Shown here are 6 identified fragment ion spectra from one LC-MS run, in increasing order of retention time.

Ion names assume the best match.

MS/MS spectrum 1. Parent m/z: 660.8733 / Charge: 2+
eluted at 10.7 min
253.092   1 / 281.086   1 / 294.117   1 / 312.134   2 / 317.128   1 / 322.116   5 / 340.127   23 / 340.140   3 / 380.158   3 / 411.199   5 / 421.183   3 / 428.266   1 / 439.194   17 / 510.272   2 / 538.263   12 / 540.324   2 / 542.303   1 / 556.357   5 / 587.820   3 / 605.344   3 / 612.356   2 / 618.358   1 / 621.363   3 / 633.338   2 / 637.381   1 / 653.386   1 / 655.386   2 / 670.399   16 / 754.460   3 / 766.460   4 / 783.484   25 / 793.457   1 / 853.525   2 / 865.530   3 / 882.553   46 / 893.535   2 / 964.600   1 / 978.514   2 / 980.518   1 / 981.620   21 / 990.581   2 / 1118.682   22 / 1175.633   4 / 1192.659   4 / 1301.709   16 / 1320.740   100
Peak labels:
- 556.357: y5
- 670.399: y6
- 783.484: y7
- 882.553: y8
- 981.620: y9
- 1118.682: y10
- 340.127: b3
- 439.194: b4
- 538.263: b5
- 978.514: b9
- 587.820: b11^2+
- 766.460: y7-NH3
- 865.530: y8-NH3
- 964.600: y9-NH3
- 322.116: b3-H2O
- 421.183: b4-H2O
- 633.338: b6-H2O
- 312.134: a3
- 411.199: a4
- 510.272: a5
- 1320.740: parent
- 253.092: internal DH
First choice: SDHVVLNGRPVK
Match probability: 0.99
Elemental formula: C57H97N19O17 | Theoretical neutral mass: 1319.7310 Da | Error: +0.8 ppm | Matched intensity: 84% | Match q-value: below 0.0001

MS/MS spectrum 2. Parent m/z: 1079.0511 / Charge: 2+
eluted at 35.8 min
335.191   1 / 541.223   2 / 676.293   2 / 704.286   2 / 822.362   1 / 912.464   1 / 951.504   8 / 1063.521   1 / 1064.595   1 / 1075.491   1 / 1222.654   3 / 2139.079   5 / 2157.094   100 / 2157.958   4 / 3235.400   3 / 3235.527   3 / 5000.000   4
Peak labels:
- 335.191: y3
- 951.504: y9
- 1064.595: y10
- 1222.654: y12
- 822.362: b8
- 541.223: b6-NH3
- 704.286: b7-NH3
- 1075.491: b11-H2O
- 2157.094: parent
First choice: AGESNVYTIGTIGSHHVVSTK
Match probability: 0.90
Elemental formula: C93H149N27O32 | Theoretical neutral mass: 2156.0862 Da | Error: +0.7 ppm | Matched intensity: 84% | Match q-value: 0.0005

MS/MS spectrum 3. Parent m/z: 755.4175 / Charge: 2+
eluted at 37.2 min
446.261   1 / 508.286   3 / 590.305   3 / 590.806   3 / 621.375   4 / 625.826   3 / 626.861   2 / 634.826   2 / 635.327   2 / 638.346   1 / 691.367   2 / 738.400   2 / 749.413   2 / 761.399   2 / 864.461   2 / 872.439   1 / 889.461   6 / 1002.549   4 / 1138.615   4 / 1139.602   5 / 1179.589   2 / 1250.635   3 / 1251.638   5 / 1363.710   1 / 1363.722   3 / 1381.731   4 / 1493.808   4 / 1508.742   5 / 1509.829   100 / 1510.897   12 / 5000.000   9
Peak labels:
- 446.261: y4
- 761.399: y7
- 889.461: y8
- 1002.549: y9
- 1139.602: y10
- 634.826: y11^2+
- 1381.731: y12
- 691.367: y12^2+
- 508.286: b4
- 621.375: b5
- 864.461: b7
- 1179.589: b10
- 590.305: b10^2+
- 1250.635: b11
- 625.826: b11^2+
- 1363.722: b12
- 872.439: y8-NH3
- 1251.638: y11-NH3
- 1509.829: parent
- 590.806: b10^2+ isotope
- 635.327: y11^2+ isotope
First choice: KIEHLQDSIDALK
Match probability: 0.99
Elemental formula: C66H112N18O22 | Theoretical neutral mass: 1508.8199 Da | Error: +0.4 ppm | Matched intensity: 79% | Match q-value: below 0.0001

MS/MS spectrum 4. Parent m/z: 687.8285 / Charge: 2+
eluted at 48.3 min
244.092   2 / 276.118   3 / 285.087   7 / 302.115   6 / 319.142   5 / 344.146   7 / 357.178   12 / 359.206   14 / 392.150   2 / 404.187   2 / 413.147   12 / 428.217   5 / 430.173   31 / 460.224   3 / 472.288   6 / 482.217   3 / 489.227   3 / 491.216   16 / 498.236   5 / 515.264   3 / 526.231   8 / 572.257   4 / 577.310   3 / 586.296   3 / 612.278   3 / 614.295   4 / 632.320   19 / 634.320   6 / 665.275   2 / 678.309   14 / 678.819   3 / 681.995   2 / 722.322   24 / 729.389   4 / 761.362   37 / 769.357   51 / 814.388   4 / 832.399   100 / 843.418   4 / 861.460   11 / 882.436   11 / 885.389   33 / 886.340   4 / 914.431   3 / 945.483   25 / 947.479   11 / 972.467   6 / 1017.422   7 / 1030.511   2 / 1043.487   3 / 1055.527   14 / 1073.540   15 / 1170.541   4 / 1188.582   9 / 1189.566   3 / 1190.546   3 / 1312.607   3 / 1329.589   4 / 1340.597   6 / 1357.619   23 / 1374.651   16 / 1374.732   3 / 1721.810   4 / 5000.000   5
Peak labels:
- 359.206: y3
- 472.288: y4
- 632.320: y5
- 761.362: y6
- 832.399: y7
- 945.483: y8
- 1073.540: y9
- 302.115: b2
- 430.173: b3
- 614.295: b5
- 814.388: y7-H2O
- 1055.527: y9-H2O
- 413.147: b3-NH3
- 526.231: b4-NH3
- 886.340: b7-NH3
- 586.296: a5
- 678.819: parent-H2O^2+
- 1374.651: parent
- 244.092: internal DQ
- 357.178: internal DQI
- 428.217: internal DQIA
First choice: WDQIAEC(+57.02)LPSR
Match probability: 0.99
Elemental formula: C59H91N17O19S | Theoretical neutral mass: 1373.6398 Da | Error: +1.9 ppm | Matched intensity: 51% | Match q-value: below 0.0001

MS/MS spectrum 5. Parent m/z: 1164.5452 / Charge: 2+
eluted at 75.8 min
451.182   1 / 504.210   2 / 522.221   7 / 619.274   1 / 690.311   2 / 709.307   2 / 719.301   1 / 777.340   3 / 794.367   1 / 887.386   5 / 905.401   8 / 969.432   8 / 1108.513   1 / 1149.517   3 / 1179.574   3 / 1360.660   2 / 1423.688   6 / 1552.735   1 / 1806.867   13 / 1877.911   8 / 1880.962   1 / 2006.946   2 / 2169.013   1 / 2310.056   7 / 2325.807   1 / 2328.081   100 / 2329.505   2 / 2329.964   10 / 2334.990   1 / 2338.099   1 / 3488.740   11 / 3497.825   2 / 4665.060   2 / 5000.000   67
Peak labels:
- 709.307: y6
- 969.432: y8
- 1179.574: y10
- 1423.688: y12
- 1806.867: y16
- 1877.911: y17
- 2006.946: y18
- 451.182: b4
- 522.221: b5
- 619.274: b6
- 690.311: b7
- 777.340: b8
- 905.401: b9
- 1149.517: b11
- 504.210: b5-H2O
- 887.386: b9-H2O
- 2328.081: parent
First choice: GTYEAPASQPFPLPYADNFDK
Match probability: 0.99
Elemental formula: C108H150N24O34 | Theoretical neutral mass: 2327.0746 Da | Error: +0.5 ppm | Matched intensity: 61% | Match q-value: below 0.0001

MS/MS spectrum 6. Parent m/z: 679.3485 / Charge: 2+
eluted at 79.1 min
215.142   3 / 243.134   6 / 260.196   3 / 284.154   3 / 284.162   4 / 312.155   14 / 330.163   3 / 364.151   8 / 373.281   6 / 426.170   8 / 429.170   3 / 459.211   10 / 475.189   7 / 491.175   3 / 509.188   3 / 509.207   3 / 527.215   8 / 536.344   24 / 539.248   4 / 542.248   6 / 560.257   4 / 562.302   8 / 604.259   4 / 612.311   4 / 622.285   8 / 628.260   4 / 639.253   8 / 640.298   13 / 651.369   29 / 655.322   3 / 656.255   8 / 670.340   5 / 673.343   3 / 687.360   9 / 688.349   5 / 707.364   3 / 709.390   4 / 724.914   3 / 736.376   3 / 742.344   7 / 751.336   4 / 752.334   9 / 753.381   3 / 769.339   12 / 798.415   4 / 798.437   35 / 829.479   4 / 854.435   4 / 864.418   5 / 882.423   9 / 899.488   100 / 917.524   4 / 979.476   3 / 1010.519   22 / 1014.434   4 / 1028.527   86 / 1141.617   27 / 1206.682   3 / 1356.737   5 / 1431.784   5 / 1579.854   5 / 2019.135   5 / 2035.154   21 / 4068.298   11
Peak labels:
- 260.196: y2
- 373.281: y3
- 536.344: y4
- 651.369: y5
- 798.437: y6
- 899.488: y7
- 1028.527: y8
- 1141.617: y9
- 330.163: b3
- 459.211: b4
- 560.257: b5
- 1010.519: y8-H2O
- 562.302: y9-H2O^2+
- 312.155: b3-H2O
- 542.248: b5-H2O
- 670.340: parent-H2O^2+
- 243.134: internal IE
- 364.151: internal TFD
- 527.215: internal TFDY
- 539.248: internal FDYL
First choice: DTIETFDYLIK
Match probability: 0.99
Elemental formula: C63H96N12O21 | Theoretical neutral mass: 1356.6813 Da | Error: +0.8 ppm | Matched intensity: 62% | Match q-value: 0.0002

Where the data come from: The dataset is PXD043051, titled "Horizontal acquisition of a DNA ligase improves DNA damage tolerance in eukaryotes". In terms of species, the sample is from Adineta vaga. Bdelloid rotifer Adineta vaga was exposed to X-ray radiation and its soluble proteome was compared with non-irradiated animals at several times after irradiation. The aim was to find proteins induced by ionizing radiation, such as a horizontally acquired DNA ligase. Proteolysis: trypsin. MS instrument: timsTOF Pro.